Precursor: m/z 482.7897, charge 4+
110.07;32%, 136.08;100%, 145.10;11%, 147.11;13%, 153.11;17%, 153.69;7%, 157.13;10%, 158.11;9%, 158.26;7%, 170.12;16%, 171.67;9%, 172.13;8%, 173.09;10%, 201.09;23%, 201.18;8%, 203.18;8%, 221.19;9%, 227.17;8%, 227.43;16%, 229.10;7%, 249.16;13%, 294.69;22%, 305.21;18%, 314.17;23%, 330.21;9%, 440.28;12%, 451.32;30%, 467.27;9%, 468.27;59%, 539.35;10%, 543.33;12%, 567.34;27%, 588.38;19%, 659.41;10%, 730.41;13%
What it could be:
1) [+304.2054]-YVYIAELLAHK[+304.2054] - 0.99
Modifications: an iTRAQ 8-plex tag on the N-terminus and an iTRAQ 8-plex tag on K11
Monoisotopic mass: 1927.1392 Da
Precursor error: -4.9 ppm
Matched intensity: 71%
Bond coverage: 7 of 10
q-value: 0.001
Observed mass: 1927.130 Da
Order taken from the database: A5-L8
Assignments: 110.07 is imm H, 136.08 is imm Y, 173.09 is AE-28 internal, 201.09 is AE internal, 227.17 is LL internal, 294.69 is y2(2+), 305.21 is intact tag, 314.17 is IAE internal, 330.21 is y3(2+), 440.28 is a1, 451.32 is y1, 468.27 is b1, 539.35 is a2, 543.33 is y7(2+), 567.34 is b2, 588.38 is y2, 659.41 is y3, 730.41 is b3

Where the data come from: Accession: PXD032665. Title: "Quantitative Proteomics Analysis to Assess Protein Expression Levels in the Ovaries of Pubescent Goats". The sample is from Capra hircus. The sample: strain: Anhui white goat; material: ovary; itraq mix: prepubertal and pubertal ovaries. Digestion was done with trypsin. Measured on Q Exactive HF.